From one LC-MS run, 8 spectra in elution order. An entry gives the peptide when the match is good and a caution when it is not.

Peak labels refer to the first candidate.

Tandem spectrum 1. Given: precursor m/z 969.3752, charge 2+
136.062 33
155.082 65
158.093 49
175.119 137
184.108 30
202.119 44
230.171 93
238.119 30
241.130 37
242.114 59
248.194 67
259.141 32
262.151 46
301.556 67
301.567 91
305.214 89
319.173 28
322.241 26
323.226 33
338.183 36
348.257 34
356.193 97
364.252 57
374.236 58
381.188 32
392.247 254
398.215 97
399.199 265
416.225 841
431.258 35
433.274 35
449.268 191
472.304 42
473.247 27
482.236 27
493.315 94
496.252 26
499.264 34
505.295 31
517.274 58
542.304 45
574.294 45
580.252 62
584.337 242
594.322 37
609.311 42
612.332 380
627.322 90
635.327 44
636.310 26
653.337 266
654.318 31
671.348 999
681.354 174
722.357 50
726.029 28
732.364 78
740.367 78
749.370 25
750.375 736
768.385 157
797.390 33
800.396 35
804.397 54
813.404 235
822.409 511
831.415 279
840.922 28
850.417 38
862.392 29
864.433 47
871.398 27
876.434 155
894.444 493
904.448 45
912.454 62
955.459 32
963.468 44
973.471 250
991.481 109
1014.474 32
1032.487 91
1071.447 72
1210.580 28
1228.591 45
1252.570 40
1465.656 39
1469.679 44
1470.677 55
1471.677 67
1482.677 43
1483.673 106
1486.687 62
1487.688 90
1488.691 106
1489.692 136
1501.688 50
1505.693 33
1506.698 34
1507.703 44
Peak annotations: y1 175.119 | y2 262.151 | y3 319.173 | y4 416.225 | y5 517.274 | y6 574.294 | y7 671.348 | b1 392.247 | b2 449.268 | b3 612.332 | y1-NH3 158.093 | y4-H2O 398.215 | y4-NH3 399.199 | y5-H2O 499.264 | y7-H2O 653.337 | y7-NH3 654.318 | y8-H3PO4 740.367 | y9-H3PO4 797.390 | y10-H3PO4 894.444 | b2-H2O 431.258 | b3-H2O 594.322 | b4-H3PO4 681.354 | a1 364.252 | a3 584.337 | internal PG 155.082 | internal PGS 242.114 | whole tag 305.214
Candidate peptides:
- [TMTpro]-SGYS[Phospho]S[Phospho]PGS[Phospho]PGTPGSR, high
Modifications: a TMTpro tag on the N-terminus, phosphorylation on S4, phosphorylation on S5 and phosphorylation on S8; Source protein: Microtubule-associated protein tau (Mapt, P10637); Residues: 487-501

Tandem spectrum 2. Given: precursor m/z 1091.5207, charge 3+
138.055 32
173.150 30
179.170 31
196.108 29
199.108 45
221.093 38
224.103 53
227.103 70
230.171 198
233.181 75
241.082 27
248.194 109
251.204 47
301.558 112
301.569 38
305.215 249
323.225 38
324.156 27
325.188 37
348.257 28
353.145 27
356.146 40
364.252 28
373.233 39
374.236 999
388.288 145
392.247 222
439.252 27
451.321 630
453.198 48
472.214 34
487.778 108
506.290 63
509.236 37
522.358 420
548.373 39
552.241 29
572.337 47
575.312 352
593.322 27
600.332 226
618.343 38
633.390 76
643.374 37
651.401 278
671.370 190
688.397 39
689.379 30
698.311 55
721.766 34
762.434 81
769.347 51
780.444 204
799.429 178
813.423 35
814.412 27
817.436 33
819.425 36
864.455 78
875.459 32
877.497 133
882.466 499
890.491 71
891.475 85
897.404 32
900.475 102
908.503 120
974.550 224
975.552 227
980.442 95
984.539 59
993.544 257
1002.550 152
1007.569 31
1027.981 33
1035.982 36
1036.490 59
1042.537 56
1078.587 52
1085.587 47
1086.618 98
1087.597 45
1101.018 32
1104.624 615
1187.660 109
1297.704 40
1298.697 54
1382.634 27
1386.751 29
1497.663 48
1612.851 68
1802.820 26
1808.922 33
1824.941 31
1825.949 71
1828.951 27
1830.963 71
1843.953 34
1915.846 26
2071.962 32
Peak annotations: y1 451.321 | y2 522.358 | y3 651.401 | y4 780.444 | y5 877.497 | y5²⁺ 439.252 | y6 974.550 | y6²⁺ 487.778 | b1 392.247 | b2 506.290 | b3 593.322 | b5 819.425 | y3-H2O 633.390 | y4-H2O 762.434 | y7-NH3 1085.587 | b3-H2O 575.312 | b12-NH3²⁺ 813.423 | b16-H3PO4²⁺ 1035.982 | a1 364.252 | internal PPE 324.156 | internal PEE 356.146 | internal PPEE 453.198 | whole tag 305.215 | y6 isotope 975.552 | b16-H3PO4²⁺ isotope 1036.490
Candidate peptides:
- [TMTpro]-SNSPENRVPTQQS[Phospho]EDDQPPEEAK[TMTpro] as its M+2 isotope, medium
- [TMTpro]-SNSPENRVPT[Phospho]QQSEDDQPPEEAK[TMTpro] as its M+2 isotope, very low
Same sequence; the site is what is uncertain.
Source protein: 480-kDa ankyrinG (Ank3, W6PPR4); Residues: 2660-2682

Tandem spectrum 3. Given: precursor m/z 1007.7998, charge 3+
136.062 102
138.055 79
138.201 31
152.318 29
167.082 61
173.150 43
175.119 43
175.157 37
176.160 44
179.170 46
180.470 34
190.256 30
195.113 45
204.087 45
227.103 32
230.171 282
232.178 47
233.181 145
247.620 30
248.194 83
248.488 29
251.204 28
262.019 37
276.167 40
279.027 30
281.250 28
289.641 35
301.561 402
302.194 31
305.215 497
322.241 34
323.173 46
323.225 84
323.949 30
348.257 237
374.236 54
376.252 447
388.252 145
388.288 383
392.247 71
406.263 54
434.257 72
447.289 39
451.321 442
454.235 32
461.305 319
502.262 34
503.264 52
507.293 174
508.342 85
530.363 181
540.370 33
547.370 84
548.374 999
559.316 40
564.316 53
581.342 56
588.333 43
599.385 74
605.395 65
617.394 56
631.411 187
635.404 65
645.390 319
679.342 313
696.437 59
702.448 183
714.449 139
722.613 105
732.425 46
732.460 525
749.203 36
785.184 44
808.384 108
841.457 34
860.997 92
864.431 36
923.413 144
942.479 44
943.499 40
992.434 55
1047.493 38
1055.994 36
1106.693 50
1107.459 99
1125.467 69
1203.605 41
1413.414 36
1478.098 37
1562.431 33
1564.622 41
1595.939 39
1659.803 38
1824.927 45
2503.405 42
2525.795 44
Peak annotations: y1 451.321 | y2 548.374 | y3 635.404 | y4 732.460 | y6²⁺ 631.411 | b1 376.252 | b2 507.293 | b3 564.316 | b4 679.342 | b5 808.384 | b6 923.413 | b8 1125.467 | y2-H2O 530.363 | y3-H2O 617.394 | y4-H2O 714.449 | b7-H2O 992.434 | b8-H2O 1107.459 | a1 348.257 | whole tag 305.215
Candidate peptides:
- [TMTpro]-AMGDEDSDES[Phospho]GGGS[Phospho]PK[TMTpro]PSPK[TMTpro] as its M+1 isotope, medium
- [TMTpro]-AMGDEDS[Phospho]DESGGGS[Phospho]PK[TMTpro]PSPK[TMTpro] as its M+1 isotope, very low
- [TMTpro]-AMGDEDS[Phospho]DES[Phospho]GGGSPK[TMTpro]PSPK[TMTpro] as its M+1 isotope, very low
Same sequence; the site is what is uncertain.
Source protein: Disks large-associated protein 4 (Dlgap4, B1AZP2); Residues: 371-390

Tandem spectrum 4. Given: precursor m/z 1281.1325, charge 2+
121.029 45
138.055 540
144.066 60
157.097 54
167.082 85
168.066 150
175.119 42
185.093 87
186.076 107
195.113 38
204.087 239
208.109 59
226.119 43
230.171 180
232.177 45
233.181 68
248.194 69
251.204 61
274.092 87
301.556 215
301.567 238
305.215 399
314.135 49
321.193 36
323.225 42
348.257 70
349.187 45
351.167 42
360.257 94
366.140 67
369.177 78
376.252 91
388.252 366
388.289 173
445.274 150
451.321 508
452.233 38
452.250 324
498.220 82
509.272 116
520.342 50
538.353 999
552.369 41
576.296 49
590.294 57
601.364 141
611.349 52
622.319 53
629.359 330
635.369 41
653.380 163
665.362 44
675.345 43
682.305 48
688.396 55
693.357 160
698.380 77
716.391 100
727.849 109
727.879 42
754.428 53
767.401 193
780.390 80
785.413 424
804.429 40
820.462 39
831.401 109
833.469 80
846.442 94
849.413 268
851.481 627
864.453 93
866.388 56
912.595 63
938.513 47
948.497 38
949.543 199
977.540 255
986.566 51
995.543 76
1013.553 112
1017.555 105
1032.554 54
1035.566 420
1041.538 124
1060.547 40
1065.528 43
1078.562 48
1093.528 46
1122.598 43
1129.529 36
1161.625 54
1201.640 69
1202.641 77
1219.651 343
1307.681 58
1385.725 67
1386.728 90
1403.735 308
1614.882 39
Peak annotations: y1 451.321 | y2 538.353 | y3 653.380 | y4 754.428 | y5 851.481 | y6 938.513 | y7 1035.566 | y8 1122.598 | y9 1219.651 | y11 1403.735 | b1 452.250 | b2 509.272 | b4 693.357 | b5 780.390 | y2-H2O 520.342 | y3-H2O 635.369 | y5-H2O 833.469 | y7-H2O 1017.555 | y9-H2O 1201.640 | y11-H2O 1385.725 | b2-CH4SO 445.274 | b4-CH4SO 629.359 | b4-H2O 675.345 | b5-CH4SO 716.391 | b6-H3PO4 849.413 | b8-CH4SO 1093.528 | a4 665.362 | internal PTD 314.135 | internal PSPS 369.177 | internal PSPTD 498.220 | whole tag 305.215 | y9-H2O isotope 1202.641 | y11-H2O isotope 1386.728
Candidate peptides:
- [TMTpro]-M[Oxidation]GPSSS[Phospho]PIPSPSPSPTDSK[TMTpro] as its M+1 isotope, fairly high
Modifications: a TMTpro tag on the N-terminus, oxidation on M1, phosphorylation on S6 and a TMTpro tag on K19; Source protein: Protein kinase C gamma type (Prkcg, P63318); Residues: 317-335

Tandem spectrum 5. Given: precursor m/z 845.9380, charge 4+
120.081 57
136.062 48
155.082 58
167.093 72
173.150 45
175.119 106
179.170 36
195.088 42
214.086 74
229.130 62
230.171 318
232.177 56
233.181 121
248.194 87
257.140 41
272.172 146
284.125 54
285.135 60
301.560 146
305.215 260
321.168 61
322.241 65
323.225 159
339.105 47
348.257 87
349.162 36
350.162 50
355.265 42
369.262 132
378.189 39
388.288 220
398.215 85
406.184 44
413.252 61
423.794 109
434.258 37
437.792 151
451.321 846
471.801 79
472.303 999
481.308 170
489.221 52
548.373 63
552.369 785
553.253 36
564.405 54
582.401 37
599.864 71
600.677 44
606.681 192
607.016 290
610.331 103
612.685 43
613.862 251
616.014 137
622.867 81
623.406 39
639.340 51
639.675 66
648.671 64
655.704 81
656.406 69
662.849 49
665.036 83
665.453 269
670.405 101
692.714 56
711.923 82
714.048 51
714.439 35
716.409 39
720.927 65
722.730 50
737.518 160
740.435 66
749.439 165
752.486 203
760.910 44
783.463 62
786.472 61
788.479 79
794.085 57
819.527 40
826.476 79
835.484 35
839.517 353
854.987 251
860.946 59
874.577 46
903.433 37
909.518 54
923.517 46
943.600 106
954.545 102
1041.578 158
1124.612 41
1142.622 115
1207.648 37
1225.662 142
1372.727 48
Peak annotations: y1 451.321 | y2 552.369 | y3 665.453 | y4 752.486 | y5 839.517 | y6 954.545 | y8 1142.622 | b1 737.518 | b1²⁺ 369.262 | b2 874.577 | b2²⁺ 437.792 | b3 1041.578 | b6²⁺ 662.849 | b13³⁺ 648.671 | y8-H2O 1124.612 | y9-CH4SO 1225.662 | y10-CH4SO 1372.727 | b3-H3PO4 943.600 | b3-H3PO4²⁺ 472.303 | b6-H3PO4²⁺ 613.862 | b7-H3PO4²⁺ 670.405 | b8-H3PO4²⁺ 720.927 | b8-H2O²⁺ 760.910 | b9-H3PO4²⁺ 749.439 | b11-H3PO4²⁺ 826.476 | b12-H3PO4²⁺ 854.987 | b13-H3PO4²⁺ 923.517 | internal PG 155.082 | internal GH-CO 167.093 | internal GH 195.088 | internal HF-CO 257.140 | internal PGE 284.125 | internal HF 285.135 | internal PGGH 349.162 | immonium F 120.081 | whole tag 305.215
Candidate peptides:
- [TMTpro]-K[TMTpro]HS[Phospho]PGEITGPGGHFM[Oxidation]TSDSSLTK[TMTpro] as its M+1 isotope, high
Modifications: a TMTpro tag on the N-terminus, a TMTpro tag on K1, phosphorylation on S3, oxidation on M15 and a TMTpro tag on K23; Source protein: Microtubule-associated protein 1A (Map1a, Q9QYR6); Residues: 1287-1309

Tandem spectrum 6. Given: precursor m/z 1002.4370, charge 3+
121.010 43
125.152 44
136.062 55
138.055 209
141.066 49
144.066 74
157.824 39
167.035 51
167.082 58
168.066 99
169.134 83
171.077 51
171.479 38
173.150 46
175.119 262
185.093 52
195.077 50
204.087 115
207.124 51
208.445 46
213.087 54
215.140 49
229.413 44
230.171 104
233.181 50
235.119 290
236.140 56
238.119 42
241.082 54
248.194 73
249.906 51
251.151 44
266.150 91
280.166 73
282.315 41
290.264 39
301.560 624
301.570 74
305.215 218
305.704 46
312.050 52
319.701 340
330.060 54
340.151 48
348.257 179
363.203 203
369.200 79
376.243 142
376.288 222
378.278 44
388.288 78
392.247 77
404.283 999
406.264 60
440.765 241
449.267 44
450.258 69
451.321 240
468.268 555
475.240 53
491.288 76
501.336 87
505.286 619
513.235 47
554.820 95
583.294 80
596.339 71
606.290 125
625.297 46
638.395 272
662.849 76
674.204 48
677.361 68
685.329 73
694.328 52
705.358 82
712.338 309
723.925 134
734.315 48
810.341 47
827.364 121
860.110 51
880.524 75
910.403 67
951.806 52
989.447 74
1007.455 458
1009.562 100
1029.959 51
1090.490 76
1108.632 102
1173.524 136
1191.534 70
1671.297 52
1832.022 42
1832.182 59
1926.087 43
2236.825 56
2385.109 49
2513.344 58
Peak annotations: y1 175.119 | y3 369.200 | y4 468.268 | y5 583.294 | y6 712.338 | y7 827.364 | b1 404.283 | b2 501.336 | b3 638.395 | b3²⁺ 319.701 | b4²⁺ 376.243 | b5 880.524 | b5²⁺ 440.765 | b6 1009.562 | b6²⁺ 505.286 | b7 1108.632 | b7²⁺ 554.820 | y4-H2O 450.258 | y6-H2O 694.328 | y7-NH3 810.341 | y8-H3PO4 910.403 | y9-H3PO4 1007.455 | b9-H3PO4²⁺ 662.849 | a1 376.288 | internal PH-CO 207.124 | internal PH 235.119 | internal HL 251.151 | internal PHLEE 606.290 | internal PHLEEV 705.358 | whole tag 305.215
Candidate peptides:
- [TMTpro]-VPHLEEVM[Oxidation]S[Phospho]PVTT[Phospho]PT[Phospho]DEDVGHR, medium
- [TMTpro]-VPHLEEVM[Oxidation]S[Phospho]PVT[Phospho]TPT[Phospho]DEDVGHR, very low
Same sequence; the site is what is uncertain.
Source protein: Protein Aster-B (Gramd1b, Q80TI0); Residues: 573-594

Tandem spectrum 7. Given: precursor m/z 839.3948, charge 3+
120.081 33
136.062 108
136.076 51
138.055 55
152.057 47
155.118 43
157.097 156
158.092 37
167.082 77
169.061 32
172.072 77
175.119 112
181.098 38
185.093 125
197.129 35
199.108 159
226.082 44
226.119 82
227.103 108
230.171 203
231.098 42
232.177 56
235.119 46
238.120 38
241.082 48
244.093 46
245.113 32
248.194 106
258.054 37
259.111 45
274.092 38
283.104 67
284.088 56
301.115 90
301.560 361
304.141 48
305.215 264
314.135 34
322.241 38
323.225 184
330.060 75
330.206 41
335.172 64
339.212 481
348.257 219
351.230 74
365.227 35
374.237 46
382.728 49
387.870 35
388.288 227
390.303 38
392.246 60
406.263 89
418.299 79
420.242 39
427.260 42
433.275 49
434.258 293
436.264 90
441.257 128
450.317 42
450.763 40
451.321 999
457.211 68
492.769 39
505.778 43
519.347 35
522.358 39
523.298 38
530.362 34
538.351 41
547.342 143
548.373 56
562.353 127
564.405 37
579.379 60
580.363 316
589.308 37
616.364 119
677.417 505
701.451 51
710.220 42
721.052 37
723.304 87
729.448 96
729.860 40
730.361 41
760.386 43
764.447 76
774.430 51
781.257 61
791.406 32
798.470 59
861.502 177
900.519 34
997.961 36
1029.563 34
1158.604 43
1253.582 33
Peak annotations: y1 451.321 | y2 580.363 | y3 677.417 | y3²⁺ 339.212 | y4 764.447 | y4²⁺ 382.728 | y5 861.502 | b1 434.258 | b2 547.342 | y2-H2O 562.353 | y3-H2O²⁺ 330.206 | b3-H3PO4 616.364 | b4-H3PO4 729.448 | a1 406.263 | a2 519.347 | internal EGN-H2O 283.104 | internal EGN 301.115 | internal EPS 314.135 | whole tag 305.215
Candidate peptides:
- [TMTpro]-ELS[Phospho]LS[Phospho]TEEGNEPSPEK[TMTpro] as its M+2 isotope, low
- [TMTpro]-ELS[Phospho]LST[Phospho]EEGNEPSPEK[TMTpro] as its M+2 isotope, very low
- [TMTpro]-ELSLS[Phospho]T[Phospho]EEGNEPSPEK[TMTpro] as its M+2 isotope, very low
Same sequence; the site is what is uncertain.
Source protein: Transcription factor HIVEP2 (Hivep2, Q3UHF7); Residues: 2411-2426

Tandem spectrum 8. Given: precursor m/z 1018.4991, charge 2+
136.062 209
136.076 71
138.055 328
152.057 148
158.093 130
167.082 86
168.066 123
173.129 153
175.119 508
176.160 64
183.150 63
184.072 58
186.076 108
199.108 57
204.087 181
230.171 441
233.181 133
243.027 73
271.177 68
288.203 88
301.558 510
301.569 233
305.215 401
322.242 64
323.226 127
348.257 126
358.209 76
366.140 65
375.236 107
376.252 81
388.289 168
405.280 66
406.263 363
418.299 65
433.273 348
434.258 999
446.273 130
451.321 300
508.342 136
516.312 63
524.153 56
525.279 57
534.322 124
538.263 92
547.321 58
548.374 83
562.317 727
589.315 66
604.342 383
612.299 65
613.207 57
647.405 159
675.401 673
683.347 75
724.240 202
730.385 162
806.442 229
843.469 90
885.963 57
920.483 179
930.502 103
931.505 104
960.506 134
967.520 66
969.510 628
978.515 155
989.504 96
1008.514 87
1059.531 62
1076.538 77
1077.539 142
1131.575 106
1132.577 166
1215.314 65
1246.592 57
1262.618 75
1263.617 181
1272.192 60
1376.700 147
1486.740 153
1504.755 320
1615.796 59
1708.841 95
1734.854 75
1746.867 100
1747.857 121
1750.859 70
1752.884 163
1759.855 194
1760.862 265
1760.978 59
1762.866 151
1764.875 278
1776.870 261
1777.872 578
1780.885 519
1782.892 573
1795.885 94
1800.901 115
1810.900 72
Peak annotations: y1 175.119 | y2 288.203 | y3 375.236 | y4 446.273 | y5 547.321 | y6 604.342 | b1 434.258 | b2 562.317 | b3 675.401 | b4 806.442 | b5 920.483 | y1-NH3 158.093 | y2-NH3 271.177 | y3-NH3 358.209 | y8-H3PO4 730.385 | y9-H3PO4 843.469 | y10-H3PO4 930.502 | y12-H3PO4 1131.575 | y13-H3PO4 1262.618 | b6-H2O 989.504 | b7-H2O 1076.538 | a1 406.263 | a2 534.322 | a3 647.405 | whole tag 305.215 | y10-H3PO4 isotope 931.505 | b7-H2O isotope 1077.539 | y12-H3PO4 isotope 1132.577 | y13-H3PO4 isotope 1263.617
Candidate peptides:
- [TMTpro]-EQLMNSSLGS[Phospho]GTASLR as its M+1 isotope, fairly high
Modifications: a TMTpro tag on the N-terminus and phosphorylation on S10; Source protein: Disks large homolog 4 (Dlg4, Q62108); Residues: 409-424

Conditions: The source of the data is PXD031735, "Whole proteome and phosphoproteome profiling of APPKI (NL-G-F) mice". The biological material was derived from Mus musculus. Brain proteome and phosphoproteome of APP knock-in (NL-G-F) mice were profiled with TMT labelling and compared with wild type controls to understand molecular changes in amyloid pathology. Experimental condition: material: brain. The peptides come from proteins digested with trypsin. Instrument: Q Exactive HF; fragmentation: HCD.